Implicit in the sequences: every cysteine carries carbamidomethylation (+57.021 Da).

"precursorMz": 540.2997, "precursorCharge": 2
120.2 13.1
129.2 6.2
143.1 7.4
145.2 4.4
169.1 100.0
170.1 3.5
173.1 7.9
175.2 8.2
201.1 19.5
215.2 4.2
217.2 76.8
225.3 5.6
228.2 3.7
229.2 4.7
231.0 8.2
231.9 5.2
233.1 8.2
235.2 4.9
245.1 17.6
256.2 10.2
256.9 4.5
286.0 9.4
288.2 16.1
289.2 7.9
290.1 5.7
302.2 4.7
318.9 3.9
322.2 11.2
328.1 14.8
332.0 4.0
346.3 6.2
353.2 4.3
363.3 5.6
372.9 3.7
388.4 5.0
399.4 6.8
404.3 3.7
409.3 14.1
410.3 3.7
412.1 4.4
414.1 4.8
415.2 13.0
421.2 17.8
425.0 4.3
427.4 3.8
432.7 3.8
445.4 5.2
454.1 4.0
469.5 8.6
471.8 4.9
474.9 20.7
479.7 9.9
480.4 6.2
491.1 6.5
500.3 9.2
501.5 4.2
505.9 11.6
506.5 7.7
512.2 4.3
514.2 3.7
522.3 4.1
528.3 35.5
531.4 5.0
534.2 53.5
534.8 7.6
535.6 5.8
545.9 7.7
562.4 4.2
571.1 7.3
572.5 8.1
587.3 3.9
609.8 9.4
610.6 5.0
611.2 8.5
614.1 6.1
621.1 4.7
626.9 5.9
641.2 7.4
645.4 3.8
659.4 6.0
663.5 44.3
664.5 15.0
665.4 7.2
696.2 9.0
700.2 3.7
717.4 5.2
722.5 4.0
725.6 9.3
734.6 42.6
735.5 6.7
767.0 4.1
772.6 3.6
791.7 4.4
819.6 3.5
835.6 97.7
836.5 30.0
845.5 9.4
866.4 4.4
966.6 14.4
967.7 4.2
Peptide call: LMTAEIVFR, 99%
Formula: C49H82N12O13S; Precursor error: +0.3 ppm; Share of listed intensity explained: 47%; Bond coverage: 8 of 8; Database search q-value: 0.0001; Residues the ladder does not order: none
Peaks accounted for: 120.2 = imm(F) | 175.2 = y1 | 217.2 = a2 | 245.1 = b2 | 322.2 = y2 | 328.1 = b3-H2O | 346.3 = b3 | 399.4 = b4-H2O | 421.2 = y3 | 528.3 = b5-H2O | 534.2 = y4 | 645.4 = y5-H2O | 659.4 = b6 | 663.5 = y5 | 664.5 = y5 13C | 717.4 = y6-NH3 | 734.6 = y6 | 735.5 = y6 13C | 835.6 = y7 | 836.5 = y7 13C | 966.6 = y8 | 967.7 = y8 13C

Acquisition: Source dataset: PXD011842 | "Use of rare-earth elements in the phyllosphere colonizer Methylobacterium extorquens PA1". Sample organism: Methylorubrum extorquens PA1. Experimental condition: strain: PA1; material: bacterial cells; setting: in planta (Arabidopsis thaliana phyllosphere). Enzymatic digestion was performed using trypsin. The peptide ions were fragmented by HCD; the mass spectrometer was Orbitrap Fusion. MS2 resolution: low (0.5 m/z tolerance).